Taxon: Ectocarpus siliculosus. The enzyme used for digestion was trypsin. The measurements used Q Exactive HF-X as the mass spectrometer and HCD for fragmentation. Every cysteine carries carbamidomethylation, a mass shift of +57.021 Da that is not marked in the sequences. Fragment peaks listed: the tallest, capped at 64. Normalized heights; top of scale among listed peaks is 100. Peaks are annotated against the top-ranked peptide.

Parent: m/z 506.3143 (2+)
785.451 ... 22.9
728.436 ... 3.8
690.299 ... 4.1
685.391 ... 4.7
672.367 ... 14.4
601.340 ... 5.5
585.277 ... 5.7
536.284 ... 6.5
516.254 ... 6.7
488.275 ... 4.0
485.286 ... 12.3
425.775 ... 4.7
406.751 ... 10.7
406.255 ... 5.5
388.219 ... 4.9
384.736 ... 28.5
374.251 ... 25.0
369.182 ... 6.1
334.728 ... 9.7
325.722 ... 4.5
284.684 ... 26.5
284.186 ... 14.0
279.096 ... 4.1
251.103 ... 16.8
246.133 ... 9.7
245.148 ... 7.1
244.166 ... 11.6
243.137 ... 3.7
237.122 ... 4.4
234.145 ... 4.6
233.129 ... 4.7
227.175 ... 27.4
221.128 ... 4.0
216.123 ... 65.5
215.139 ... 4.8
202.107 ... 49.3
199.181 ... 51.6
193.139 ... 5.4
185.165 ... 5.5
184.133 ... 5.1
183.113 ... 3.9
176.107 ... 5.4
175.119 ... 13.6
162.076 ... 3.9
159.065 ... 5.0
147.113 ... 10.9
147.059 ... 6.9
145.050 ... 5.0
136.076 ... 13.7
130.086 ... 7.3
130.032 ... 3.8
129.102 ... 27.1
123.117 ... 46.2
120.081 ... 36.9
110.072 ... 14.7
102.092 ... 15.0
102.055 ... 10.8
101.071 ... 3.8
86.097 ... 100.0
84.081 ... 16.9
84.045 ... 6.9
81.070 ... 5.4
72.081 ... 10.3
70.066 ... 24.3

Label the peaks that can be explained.
y1	147.113
y2	244.166
y4	388.219
y7	672.367
y8	785.451
b2	227.175
y1-H2O	129.102
y1-NH3	130.086
a2	199.181
P immonium	70.066
V immonium	72.081
K-NH3 immonium	84.081
L/I immonium	86.097

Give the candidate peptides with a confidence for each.
ILLANVGSPK
Probability: 99%

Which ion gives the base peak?
The identity of the m/z 86.097 peak is L/I immonium: the immonium ion of leucine or isoleucine.

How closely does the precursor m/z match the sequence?
The calculated value is m/z 506.3135, and the resulting error is +1.6 ppm.

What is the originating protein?
Uncharacterized protein (Esi_0135_0040, D7FJN5), residues 253 to 262; the same sequence is also encoded elsewhere (other genes: 1).